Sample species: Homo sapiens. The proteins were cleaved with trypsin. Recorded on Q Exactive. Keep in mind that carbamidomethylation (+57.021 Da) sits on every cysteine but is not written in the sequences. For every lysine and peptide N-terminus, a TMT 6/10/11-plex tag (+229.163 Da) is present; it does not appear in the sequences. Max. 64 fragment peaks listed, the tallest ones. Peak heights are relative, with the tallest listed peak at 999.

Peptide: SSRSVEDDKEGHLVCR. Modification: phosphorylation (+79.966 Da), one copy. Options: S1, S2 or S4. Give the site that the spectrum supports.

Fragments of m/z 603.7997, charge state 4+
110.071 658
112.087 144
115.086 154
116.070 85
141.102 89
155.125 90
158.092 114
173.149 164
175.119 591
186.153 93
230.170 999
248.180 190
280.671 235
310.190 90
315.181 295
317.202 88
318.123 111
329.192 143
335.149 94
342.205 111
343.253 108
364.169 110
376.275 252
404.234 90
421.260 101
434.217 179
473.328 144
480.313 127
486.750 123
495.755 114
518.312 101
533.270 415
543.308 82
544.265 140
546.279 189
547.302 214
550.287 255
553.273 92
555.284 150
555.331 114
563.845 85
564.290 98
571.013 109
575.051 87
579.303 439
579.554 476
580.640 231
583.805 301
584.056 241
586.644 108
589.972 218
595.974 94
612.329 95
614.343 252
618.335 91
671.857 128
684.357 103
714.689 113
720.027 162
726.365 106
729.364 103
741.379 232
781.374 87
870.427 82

Placement on S4 fits b_3++ at 280.671 and b_2 at 404.234; placement on S2 does not. A modification at S4 accounts for b_3++ at 280.671, b_1 at 317.202 and b_2 at 404.234, whereas one at S1 does not. The modification sits at S4, so the peptide is SSRS[+79.9663]VEDDKEGHLVCR.

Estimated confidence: confident
Fragment ions: immonium H = 110.07, immonium R-NH3 = 112.09, y_1-NH3 = 158.09, y_1 = 175.12, cleaved tag = 230.17, b_3++ = 280.67, b_4-H3PO4++ = 315.18, b_1 = 317.20, y_2-NH3 = 318.12, y_2 = 335.15, b_4++ = 364.17, b_2 = 404.23, y_3 = 434.22, b_7-H3PO4++ = 486.75, b_3-NH3 = 543.31, b_8-H3PO4++ = 544.27, y_4 = 547.30, precursor-H3PO4++++ = 579.30, precursor-H3PO4++++ isotope = 579.55, y_8++ = 614.34, y_9++ = 671.86, y_5 = 684.36, y_10++ = 729.36, y_6 = 741.38, y_7 = 870.43